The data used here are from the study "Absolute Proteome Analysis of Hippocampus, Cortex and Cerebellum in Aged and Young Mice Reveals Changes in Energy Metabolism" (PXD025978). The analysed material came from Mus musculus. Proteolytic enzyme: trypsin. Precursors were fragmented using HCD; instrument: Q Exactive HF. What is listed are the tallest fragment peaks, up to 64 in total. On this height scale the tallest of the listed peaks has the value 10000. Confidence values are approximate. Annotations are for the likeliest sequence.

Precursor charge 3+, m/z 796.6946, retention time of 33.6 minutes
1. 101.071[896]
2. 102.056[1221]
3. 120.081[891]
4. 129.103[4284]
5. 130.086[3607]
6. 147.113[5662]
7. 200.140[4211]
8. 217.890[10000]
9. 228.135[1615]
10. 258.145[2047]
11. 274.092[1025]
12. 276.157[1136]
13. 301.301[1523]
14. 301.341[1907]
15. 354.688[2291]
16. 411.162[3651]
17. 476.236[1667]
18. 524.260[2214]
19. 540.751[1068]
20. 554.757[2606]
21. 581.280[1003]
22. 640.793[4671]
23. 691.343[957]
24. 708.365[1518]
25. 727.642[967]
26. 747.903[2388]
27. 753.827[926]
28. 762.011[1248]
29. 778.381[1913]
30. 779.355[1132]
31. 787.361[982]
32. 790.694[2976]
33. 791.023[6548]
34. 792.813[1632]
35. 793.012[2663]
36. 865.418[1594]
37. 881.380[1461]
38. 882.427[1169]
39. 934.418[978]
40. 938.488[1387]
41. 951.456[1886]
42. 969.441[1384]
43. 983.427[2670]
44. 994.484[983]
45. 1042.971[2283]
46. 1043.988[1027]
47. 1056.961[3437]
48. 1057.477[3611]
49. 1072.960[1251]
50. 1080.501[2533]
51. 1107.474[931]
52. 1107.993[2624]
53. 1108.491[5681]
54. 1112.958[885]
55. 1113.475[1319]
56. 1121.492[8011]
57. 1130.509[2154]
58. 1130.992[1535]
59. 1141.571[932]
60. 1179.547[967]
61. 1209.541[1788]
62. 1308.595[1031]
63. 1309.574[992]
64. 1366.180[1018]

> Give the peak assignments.
101.071 is Imm-Q, 102.056 is Imm-E, 120.081 is Imm-F, 129.103 is y1-H2O, 130.086 is y1-NH3, 147.113 is y1, 200.140 is a2, 228.135 is b2, 258.145 is y2-H2O, 276.157 is y2, 354.688 is y5++, 476.236 is y7++, 540.751 is y8++, 554.757 is b10++, 640.793 is y10++, 691.343 is b6, 708.365 is y5, 753.827 is y12-NH3++, 778.381 is b7, 790.694 is p-H2O+++, 791.023 is p-NH3+++, 865.418 is b8, 934.418 is y7-NH3, 951.456 is y7, 983.427 is b17++, 1056.961 is b18++, 1080.501 is y8, 1108.491 is b10, 1112.958 is b19-NH3++, 1121.492 is b19++, 1179.547 is b11, 1209.541 is y9, 1308.595 is b12

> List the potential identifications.
NLSRGYSSQDAEEQDREFEK
Conf.: 0.99
Other contenders: none

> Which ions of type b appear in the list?
b2, b6, b7, b8, b10, b11, b12, b17, b18 and b19.